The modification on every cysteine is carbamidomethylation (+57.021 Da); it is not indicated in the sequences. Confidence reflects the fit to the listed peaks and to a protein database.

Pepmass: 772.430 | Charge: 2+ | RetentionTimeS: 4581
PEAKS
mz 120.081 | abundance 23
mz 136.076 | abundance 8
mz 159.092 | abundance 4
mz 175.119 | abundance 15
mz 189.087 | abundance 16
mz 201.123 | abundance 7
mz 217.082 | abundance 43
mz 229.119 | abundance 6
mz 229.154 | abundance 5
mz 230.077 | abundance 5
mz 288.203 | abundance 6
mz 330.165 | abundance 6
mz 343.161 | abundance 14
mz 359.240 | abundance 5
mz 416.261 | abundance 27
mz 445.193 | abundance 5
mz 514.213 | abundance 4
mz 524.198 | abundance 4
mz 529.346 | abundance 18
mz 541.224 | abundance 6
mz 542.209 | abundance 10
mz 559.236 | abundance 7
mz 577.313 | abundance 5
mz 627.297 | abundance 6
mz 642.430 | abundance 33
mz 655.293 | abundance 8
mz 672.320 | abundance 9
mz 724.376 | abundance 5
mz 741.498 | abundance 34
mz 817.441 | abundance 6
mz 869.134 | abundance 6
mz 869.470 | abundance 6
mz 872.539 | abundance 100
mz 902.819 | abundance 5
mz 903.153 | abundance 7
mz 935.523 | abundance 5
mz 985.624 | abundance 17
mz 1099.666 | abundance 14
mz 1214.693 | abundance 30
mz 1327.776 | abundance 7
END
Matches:
- SEIDNIMVLLGALR	almost certain
Elemental formula: C67H118N18O21S | Bond coverage: 12 of 13 | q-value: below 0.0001 | Source protein: Argininosuccinate lyase (argH, Q0K7M0) | Location: 131-144 | Precursor neutral mass: 1542.845 Da | Order not fixed by the main ion series: S1-E2
Matched peaks:
* 175.119 = y1
* 189.087 = a2
* 201.123 = internal ID-CO
* 217.082 = b2
* 229.119 = internal ID
* 230.077 = internal DN
* 288.203 = y2
* 330.165 = b3
* 343.161 = internal IDN
* 359.240 = y3
* 416.261 = y4
* 445.193 = b4
* 529.346 = y5
* 541.224 = b5-H2O
* 542.209 = b5-NH3
* 559.236 = b5
* 642.430 = y6
* 655.293 = b6-NH3
* 672.320 = b6
* 741.498 = y7
* 872.539 = y8
* 985.624 = y9
* 1099.666 = y10
* 1214.693 = y11
* 1327.776 = y12

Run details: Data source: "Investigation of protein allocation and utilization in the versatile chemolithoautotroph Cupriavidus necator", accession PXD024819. The biological source of the sample is Cupriavidus necator H16. Sample conditions: strain: H16 (DSM 428); genome: GCA_000009285.2; material: whole cells; setting: chemostat steady state; medium: minimal medium, ammonium limitation (fructose carbon source); dilution rate: 0.20 per hour. Peptides were produced with trypsin as the protease. Run on Q Exactive HF, fragmented with HCD.